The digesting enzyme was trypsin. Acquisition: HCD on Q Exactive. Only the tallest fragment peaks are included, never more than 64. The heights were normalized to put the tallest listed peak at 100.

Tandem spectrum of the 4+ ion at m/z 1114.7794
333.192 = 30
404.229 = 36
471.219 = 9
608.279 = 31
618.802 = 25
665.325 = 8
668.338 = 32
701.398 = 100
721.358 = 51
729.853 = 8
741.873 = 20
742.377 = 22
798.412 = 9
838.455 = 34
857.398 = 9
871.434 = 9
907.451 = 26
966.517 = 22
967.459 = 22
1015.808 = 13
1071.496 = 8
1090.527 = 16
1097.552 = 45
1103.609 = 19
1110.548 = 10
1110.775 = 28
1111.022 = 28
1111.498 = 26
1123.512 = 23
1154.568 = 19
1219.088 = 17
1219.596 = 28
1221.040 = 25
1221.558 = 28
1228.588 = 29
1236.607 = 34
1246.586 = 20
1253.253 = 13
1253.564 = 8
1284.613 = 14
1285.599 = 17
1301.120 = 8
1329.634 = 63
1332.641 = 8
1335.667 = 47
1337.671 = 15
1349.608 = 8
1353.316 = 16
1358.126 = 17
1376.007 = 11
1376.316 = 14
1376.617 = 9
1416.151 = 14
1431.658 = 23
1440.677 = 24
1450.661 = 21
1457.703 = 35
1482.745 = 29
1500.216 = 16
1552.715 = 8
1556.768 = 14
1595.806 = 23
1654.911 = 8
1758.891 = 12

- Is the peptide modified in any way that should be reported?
  No reportable modification.

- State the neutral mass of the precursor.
  4455.088 Da; that is (m/z − 1.00728) times 4.

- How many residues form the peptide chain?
  Number of residues: 37.

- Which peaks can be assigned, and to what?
  y2 at 333.192, y3 at 404.229, b5 at 471.219, b6 at 608.279, b11^2 at 618.802, y11^2 at 665.325, b12^2 at 668.338, y6 at 701.398, b7 at 721.358, b13^2 at 741.873, b13^2 isotope at 742.377, b14^2 at 798.412, y7 at 838.455, y15^2 at 871.434, b8 at 907.451, y8 at 966.517, b24^3 at 967.459, y9 at 1097.552, b10 at 1123.512, b19^2 at 1154.568, b20^2 at 1219.088, b20^2 isotope at 1219.596, y20^2 at 1221.040, y10 at 1228.588, b11 at 1236.607, y11 at 1329.634, b12 at 1335.667, y22^2 at 1349.608, b22^2 at 1358.126, y12-17 at 1440.677, b24^2 at 1450.661, y12 at 1457.703, b13 at 1482.745, b25^2 at 1500.216, y25-17^2 at 1552.715, y13 at 1556.768, b14 at 1595.806, b15 at 1758.891

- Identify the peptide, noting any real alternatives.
  AAEQAHLWSELVFLYEKYEEYDNAVQTMMQHPTVAWK - 0.99

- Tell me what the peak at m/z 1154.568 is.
  m/z 1154.568 is due to b19^2, that is, the first 19 residues (AAEQAHLWSELVFLYEKYE), charge 2+.

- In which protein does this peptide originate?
  Clathrin heavy chain (NEMVEDRAFT_v1g163153, A7RVC0), residues 1352 to 1388.

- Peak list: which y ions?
  y2, y3, y6, y7, y8, y9, y10, y11, y12, y13, y15, y20 and y22.

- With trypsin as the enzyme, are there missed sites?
  missed=1; after K17.